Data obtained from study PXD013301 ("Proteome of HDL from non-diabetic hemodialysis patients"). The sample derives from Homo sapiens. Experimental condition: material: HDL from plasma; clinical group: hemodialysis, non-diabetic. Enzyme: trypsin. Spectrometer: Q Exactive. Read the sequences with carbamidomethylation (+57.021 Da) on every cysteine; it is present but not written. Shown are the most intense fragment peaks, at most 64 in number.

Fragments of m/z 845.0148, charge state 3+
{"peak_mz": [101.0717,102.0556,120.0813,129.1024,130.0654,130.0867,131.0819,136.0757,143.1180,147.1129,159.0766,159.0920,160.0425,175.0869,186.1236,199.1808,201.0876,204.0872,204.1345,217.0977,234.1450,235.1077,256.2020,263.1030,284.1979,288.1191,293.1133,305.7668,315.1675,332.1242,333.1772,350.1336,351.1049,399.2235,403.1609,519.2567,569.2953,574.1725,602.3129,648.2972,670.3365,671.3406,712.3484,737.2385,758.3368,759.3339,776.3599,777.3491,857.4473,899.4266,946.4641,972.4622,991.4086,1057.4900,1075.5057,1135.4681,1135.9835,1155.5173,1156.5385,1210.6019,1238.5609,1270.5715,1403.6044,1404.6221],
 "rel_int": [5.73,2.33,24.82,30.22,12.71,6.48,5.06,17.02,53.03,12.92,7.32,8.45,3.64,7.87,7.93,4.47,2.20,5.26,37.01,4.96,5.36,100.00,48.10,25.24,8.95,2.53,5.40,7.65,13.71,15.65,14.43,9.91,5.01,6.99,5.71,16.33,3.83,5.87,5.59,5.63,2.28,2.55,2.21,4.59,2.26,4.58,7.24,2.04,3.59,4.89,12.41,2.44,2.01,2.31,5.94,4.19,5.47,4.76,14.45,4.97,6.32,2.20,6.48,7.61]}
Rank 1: DFSAEYEEDGKYEGLQEWEGK with an aluminium ion in place of three protons (+23.958 Da) (unlocalised)
Est. probability: 90%
Neutral mass: 2532.023 Da
Peak annotations:
- 235.1077: a2+
- 204.1345: y2+
- 129.1024: y1-H2O+
- 263.1030: b2+
- 120.0813: F immonium
- 136.0757: Y immonium
- 519.2567: y4+
- 332.1242: b3-H2O+
- 333.1772: y3+
- 315.1675: y3-H2O+
- 147.1129: y1+
- 946.4641: y8+
- 350.1336: b3+
- 159.0920: W immonium
- 186.1236: y2-H2O+
- 159.0766: int SA
- 776.3599: y6+
- 130.0867: y1-NH3+
- 1238.5609: y10+
- 1075.5057: y9+
- 574.1725: b5+
- 101.0717: Q immonium
- 403.1609: b4-H2O+
- 648.2972: y5+
- 293.1133: int YE
- 131.0819: int SA-CO
- 737.2385: b6+
- 759.3339: y6-NH3+
- 102.0556: E immonium
- 1057.4900: y9-H2O+
- 712.3484: y12++